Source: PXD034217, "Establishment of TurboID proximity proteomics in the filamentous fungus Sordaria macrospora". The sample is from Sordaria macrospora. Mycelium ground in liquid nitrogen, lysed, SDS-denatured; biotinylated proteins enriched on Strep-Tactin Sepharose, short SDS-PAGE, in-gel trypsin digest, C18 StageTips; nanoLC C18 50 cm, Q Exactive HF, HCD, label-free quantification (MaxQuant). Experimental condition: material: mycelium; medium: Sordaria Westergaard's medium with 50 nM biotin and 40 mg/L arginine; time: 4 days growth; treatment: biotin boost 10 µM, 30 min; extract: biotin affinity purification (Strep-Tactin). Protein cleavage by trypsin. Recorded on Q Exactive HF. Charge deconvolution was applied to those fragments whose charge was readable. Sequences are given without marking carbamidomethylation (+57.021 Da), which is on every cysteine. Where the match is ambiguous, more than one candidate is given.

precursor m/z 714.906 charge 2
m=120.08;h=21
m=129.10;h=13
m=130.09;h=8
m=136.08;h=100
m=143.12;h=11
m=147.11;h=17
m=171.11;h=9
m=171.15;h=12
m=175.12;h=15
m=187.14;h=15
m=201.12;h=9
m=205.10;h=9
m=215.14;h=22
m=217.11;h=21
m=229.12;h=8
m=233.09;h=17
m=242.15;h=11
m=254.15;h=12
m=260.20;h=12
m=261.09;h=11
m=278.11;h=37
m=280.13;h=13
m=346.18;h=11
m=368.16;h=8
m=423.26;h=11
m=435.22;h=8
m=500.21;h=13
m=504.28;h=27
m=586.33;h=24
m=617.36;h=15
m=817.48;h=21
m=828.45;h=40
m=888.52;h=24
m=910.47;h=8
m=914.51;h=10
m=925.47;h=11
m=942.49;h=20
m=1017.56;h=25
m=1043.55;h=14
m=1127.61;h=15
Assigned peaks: [(147.11, "y1 +K"), (504.28, "y5"), (617.36, "y6 +I"), (817.48, "y8 +SL"), (888.52, "y9 +A"), (1017.56, "y10 +E"), (171.11, "b2 +LG"), (129.10, "y1-H2O"), (130.09, "y1-NH3"), (1127.61, "y11-H2O"), (143.12, "a2")]
Rank 1: LGLQEASLIGNSVK, 0.99
Modifications: none | Calculated monoisotopic mass: 1427.7984 Da | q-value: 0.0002 | Protein: Fucose-specific lectin (SMACR_08704, A0A8S8ZP26) | Position in protein: 149-162 | Precursor neutral mass: 1427.797 Da | Order not fixed by the main ion series: L1-G2, L3-Q4, S7-L8, G10-V13